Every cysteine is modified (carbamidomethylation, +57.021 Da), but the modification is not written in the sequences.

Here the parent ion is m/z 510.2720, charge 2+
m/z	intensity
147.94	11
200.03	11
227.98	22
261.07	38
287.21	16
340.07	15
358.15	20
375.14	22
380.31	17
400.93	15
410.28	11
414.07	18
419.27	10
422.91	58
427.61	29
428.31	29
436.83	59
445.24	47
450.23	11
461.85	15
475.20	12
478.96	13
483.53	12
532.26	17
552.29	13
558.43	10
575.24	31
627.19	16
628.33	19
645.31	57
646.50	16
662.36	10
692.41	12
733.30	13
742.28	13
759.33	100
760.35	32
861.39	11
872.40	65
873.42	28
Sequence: ASKASSLNLE 99%
PTMs: none
Monoisotopic mass: 1018.5295 Da
Bond coverage: 8 of 9
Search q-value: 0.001
Organism: Schizosaccharomyces pombe
Observed mass: 1018.529 Da
Stretches of unproven order: A1-S2
Ion assignments: 759.33 b8, 872.40 b9, 436.83 b9²⁺, 645.31 b7, 445.24 b5, 261.07 y2, 760.35 b8 iso1, 575.24 y5, 873.42 b9 iso1, 375.14 y3, 358.15 b4, 628.33 b7-NH3, 380.31 b8²⁺, 532.26 b6, 287.21 b3, 646.50 b7 iso1, 340.07 b4-H2O, 742.28 b8-NH3, 733.30 y7, 861.39 y8, 147.94 y1, 662.36 y6

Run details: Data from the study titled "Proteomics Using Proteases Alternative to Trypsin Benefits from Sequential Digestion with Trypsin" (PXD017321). The sample analysed here came from Schizosaccharomyces pombe OY26. Recorded for this sample: strain: oy26; material: whole cell lysate; extract: in-gel digest with GluC. The protease here was Glu-C. Fragmentation by CID; spectra measured on LTQ Orbitrap Elite. Fragment tolerance: 0.5 m/z.